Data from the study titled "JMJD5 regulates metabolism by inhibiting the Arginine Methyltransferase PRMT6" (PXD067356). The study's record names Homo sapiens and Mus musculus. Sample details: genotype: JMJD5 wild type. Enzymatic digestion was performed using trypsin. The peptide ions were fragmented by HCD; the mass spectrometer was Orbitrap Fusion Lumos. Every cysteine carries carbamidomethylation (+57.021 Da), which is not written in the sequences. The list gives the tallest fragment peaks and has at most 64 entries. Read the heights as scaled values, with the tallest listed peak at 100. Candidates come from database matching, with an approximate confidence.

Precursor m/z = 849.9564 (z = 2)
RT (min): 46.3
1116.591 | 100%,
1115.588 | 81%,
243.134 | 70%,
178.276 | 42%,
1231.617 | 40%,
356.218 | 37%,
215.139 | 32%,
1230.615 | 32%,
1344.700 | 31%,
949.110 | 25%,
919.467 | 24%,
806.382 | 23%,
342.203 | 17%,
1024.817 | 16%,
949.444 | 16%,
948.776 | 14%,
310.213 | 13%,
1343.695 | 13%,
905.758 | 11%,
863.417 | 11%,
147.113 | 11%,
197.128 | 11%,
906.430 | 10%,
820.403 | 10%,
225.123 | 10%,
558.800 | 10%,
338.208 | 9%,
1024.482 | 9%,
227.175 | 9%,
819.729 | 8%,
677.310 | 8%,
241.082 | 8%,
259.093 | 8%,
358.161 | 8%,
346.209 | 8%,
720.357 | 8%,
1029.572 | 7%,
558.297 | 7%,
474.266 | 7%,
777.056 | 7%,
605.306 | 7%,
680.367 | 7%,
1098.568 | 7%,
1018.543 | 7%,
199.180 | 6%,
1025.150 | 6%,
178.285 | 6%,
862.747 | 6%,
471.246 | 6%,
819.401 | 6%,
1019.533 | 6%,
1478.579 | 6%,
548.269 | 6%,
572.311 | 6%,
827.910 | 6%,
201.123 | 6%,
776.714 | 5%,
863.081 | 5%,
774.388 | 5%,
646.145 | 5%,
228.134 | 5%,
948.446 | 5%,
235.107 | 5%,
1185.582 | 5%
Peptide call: ELILDPVLSNMQAQK, probability 99%
Formula: C74H127N19O24S; Error: -2.3 ppm; Matched intensity: 61%; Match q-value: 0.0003; Neutral mass: 1697.898 Da; Order not shown by the fragments: E1-L2, S9-N10, A13-Q14
Assigned peaks:
1116.591: y10 M+1
1115.588: y10
243.134: b2
1231.617: y11 M+1
356.218: b3
215.139: a2
1230.615: y11
919.467: y8
806.382: y7
342.203: internal-ILD
310.213: internal-PVL
1343.695: y12
147.113: y1
197.128: internal-PV
225.123: b2-18
338.208: b3-18
227.175: internal-LI
346.209: y3
558.297: y10(2+)
474.266: y4
605.306: y5
1098.568: y10-17
1018.543: y9
199.180: internal-LI-28
201.123: internal-LS